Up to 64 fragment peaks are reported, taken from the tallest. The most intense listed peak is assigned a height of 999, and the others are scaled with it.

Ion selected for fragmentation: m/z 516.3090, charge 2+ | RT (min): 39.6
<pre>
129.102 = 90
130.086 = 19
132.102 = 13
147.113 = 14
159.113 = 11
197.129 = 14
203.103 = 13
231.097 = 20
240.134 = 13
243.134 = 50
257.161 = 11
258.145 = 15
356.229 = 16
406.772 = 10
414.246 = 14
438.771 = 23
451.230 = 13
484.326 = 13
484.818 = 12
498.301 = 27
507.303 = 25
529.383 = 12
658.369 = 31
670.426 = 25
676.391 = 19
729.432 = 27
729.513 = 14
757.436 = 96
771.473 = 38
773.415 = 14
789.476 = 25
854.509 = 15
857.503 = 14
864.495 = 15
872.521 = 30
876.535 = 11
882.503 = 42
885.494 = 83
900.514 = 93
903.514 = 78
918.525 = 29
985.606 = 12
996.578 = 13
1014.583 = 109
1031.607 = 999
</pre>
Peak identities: 132.10 [y1], 243.13 [y2-H2O], 356.23 [b3], 484.33 [b4], 507.30 [precursor-H2O 2+], 670.43 [b6], 676.39 [y6], 771.47 [b7], 789.48 [y7], 872.52 [a8], 882.50 [b8-H2O], 900.51 [b8], 903.51 [y8], 1031.61 [precursor]
Rank 1: KNIKSVTEL 99%
Calculated monoisotopic mass: 1030.6023 Da
Precursor error: +1.1 ppm
Intensity explained: 64%
Protein: Fatty acid-binding protein, liver (FABP1, P07148)
Organism: Homo sapiens
Precursor neutral mass: 1030.603 Da

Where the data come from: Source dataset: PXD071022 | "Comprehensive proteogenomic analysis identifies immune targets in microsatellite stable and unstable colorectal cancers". The sample was sourced from Homo sapiens. Sample details: material: primary tumor tissue (colon); clinical group: colorectal adenocarcinoma; extract: HLA class I peptides (W6/32 immunoprecipitation). Protease digestion: not performed. Instrument | Orbitrap Ascend.